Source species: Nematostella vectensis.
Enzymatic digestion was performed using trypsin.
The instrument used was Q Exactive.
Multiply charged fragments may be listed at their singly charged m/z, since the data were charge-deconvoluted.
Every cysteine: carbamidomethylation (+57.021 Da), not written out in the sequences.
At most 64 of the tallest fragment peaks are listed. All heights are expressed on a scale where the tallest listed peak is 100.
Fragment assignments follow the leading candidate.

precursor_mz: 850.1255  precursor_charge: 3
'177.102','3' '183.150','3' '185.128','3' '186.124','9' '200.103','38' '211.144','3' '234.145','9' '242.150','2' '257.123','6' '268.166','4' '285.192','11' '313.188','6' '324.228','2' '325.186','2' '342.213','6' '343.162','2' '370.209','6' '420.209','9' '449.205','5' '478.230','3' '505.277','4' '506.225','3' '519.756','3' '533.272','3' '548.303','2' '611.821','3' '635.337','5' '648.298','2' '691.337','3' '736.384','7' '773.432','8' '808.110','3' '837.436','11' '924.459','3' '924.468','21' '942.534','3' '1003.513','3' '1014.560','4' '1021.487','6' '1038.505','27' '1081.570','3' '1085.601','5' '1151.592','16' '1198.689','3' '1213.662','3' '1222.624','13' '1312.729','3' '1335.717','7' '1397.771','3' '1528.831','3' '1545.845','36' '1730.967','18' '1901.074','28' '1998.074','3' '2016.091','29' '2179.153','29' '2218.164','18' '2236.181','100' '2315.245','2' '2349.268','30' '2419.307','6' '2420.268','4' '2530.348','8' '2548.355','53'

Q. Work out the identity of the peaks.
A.
- 234.145: y2
- 420.209: y4
- 548.303: y5
- 635.337: y6
- 736.384: y7
- 837.436: y8
- 924.459: y9
- 1038.505: y10
- 519.756: y10^2
- 1151.592: y11
- 1222.624: y12
- 611.821: y12^2
- 1335.717: y13
- 1545.845: y15
- 773.432: y15^2
- 1730.967: y17
- 1901.074: y19
- 2016.091: y20
- 2179.153: y21
- 2236.181: y22
- 2349.268: y23
- 200.103: b3
- 313.188: b4
- 370.209: b5
- 533.272: b6
- 648.298: b7
- 1003.513: b11
- 1213.662: b13
- 1397.771: b15
- 2315.245: b24
- 1021.487: y10-NH3
- 1528.831: y15-NH3
- 942.534: y19-NH3^2
- 1998.074: y20-H2O
- 1081.570: y21-NH3^2
- 2218.164: y22-H2O
- 285.192: a4
- 342.213: a5
- 505.277: a6
- 2548.355: precursor
- 183.150: int PI-CO
- 185.128: int AL
- 186.124: int GK
- 211.144: int PI
- 242.150: int ALG
- 324.228: int PIL
- 343.162: int DGLG
- 449.205: int LGYD

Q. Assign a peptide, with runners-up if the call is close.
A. GAALGYDGLGKPILALNSTTSKGESK
Match probability: 0.99

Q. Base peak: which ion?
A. You are looking at y22 at m/z 2236.181, which corresponds to the last 22 residues (GYDGLGKPILALNSTTSKGESK), charge 1+.

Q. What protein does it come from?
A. Uncharacterized protein (NEMVEDRAFT_v1g237598, A7SYK6), residues 394 to 419.

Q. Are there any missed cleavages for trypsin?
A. The missed-cleavage count is 1, with no cut after K22.